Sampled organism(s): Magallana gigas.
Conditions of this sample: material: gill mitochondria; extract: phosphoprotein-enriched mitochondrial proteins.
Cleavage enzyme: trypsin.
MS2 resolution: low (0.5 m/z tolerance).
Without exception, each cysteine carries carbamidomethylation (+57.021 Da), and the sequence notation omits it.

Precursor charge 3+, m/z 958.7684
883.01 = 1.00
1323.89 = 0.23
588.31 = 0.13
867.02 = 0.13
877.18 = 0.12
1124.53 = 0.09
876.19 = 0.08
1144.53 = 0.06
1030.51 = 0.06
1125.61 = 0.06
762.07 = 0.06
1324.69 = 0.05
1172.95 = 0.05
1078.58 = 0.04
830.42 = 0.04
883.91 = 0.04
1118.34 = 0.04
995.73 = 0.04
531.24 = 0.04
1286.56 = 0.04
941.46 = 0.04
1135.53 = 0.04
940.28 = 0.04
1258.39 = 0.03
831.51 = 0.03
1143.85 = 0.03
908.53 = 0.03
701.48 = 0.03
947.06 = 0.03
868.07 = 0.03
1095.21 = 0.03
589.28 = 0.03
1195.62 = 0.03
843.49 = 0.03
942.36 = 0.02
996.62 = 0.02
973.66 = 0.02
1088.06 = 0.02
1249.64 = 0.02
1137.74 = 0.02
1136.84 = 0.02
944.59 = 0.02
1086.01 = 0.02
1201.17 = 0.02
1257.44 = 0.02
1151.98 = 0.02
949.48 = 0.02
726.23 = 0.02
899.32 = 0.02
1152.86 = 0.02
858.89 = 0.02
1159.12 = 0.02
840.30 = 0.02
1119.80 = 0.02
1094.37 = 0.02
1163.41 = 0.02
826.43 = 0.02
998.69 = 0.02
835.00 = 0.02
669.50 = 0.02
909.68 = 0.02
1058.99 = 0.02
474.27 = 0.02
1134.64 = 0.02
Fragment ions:
883.01,y23+++
1323.89,y23++
588.31,y6
867.02,b15-H2O++
1124.53,y10
1125.61,y10 M+1
830.42,y8
531.24,y5
701.48,y7
589.28,y6 M+1
1195.62,y11
1151.98,y20++
Shortlist:
1) EVPMDDNFREAFNNAYMELGGLGER (confidence 99%)
Intensity explained: 53% | Backbone bonds with an ion: 8 of 24 | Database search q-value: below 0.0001 | Measured neutral mass: 2873.283 Da | Order not fixed by the main ion series: E1-V2, P3-D5, D6-N14, Y16-M17, G21-R25